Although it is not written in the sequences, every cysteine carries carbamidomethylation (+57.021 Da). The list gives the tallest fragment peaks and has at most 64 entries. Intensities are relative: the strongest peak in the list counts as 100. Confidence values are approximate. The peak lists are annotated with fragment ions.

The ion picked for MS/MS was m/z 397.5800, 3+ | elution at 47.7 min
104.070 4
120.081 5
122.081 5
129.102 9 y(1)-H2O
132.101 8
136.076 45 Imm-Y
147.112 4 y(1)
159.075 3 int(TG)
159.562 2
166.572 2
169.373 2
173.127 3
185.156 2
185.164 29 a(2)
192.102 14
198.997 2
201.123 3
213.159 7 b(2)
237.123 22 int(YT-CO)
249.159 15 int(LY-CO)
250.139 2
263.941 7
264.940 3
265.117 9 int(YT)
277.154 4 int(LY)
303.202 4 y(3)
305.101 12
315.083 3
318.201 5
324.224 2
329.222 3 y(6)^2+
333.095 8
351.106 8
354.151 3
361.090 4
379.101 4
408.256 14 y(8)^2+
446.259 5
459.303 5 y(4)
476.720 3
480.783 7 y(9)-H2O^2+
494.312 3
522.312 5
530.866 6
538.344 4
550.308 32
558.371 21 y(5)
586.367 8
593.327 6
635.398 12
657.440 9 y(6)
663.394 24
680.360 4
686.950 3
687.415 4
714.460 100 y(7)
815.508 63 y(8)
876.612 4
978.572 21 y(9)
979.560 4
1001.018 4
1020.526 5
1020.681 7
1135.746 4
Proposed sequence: VLYTGVVRVGK
P(correct): 99%
Other candidates: none in contention
PTMs: none
Molecular formula: C55H95N15O14
Precursor error: -0.1 ppm
Intensity explained: 60%
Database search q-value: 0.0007
Source protein: Anaphase-promoting complex subunit 1 (ANAPC1, Q9H1A4)
Residues: 498-508
Organism: Homo sapiens
Order taken from the database: V1-L2, V9-G10

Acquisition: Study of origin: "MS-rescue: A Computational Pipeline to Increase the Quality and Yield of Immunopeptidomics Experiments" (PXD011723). Derived from Homo sapiens. Protease: none. These spectra were measured on Orbitrap Fusion Lumos.